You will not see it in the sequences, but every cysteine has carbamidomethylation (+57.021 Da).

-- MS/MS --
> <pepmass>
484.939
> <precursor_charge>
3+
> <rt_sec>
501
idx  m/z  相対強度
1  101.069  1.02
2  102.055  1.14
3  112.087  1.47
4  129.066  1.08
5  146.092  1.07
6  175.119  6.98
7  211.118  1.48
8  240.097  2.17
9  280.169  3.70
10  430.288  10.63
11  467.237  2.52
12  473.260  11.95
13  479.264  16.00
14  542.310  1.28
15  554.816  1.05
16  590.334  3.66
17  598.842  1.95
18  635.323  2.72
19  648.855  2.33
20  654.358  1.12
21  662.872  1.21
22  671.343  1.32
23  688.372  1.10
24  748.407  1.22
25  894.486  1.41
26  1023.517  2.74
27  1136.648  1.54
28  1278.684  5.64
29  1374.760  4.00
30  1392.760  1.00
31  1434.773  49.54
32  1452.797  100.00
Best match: QQARPALEEVRR (high)
Elemental formula: C60H105N23O19 | Intensity explained: 70% | Backbone bonds with an ion: 6 of 11 | Species: Sordaria macrospora | Precursor neutral mass: 1451.795 Da
Labelled peaks: 101.069 = a1 | 102.055 = immonium E | 112.087 = immonium R-NH3 | 175.119 = y1 | 240.097 = b2-NH3 | 280.169 = y4++ | 430.288 = y3 | 467.237 = b4-NH3 | 479.264 = parent-NH3+++ | 542.310 = y4-NH3 | 554.816 = y9-NH3++ | 590.334 = y10-NH3++ | 598.842 = y10++ | 635.323 = b6-NH3 | 654.358 = y11-NH3++ | 662.872 = y11++ | 671.343 = y5-NH3 | 688.372 = y5 | 748.407 = b7-NH3 | 894.486 = b8 | 1023.517 = b9 | 1278.684 = b11 | 1452.797 = parent

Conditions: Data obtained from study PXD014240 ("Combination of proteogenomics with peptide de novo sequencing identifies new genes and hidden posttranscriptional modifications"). Organism: Sordaria macrospora. Recorded for this sample: strain: R19027 (wild type); genotype: wild type; genome: PRJNA391581; material: mycelium; time: 7 days; medium: BMM liquid medium; method: trypsin digestion, pH 8. Enzyme: trypsin.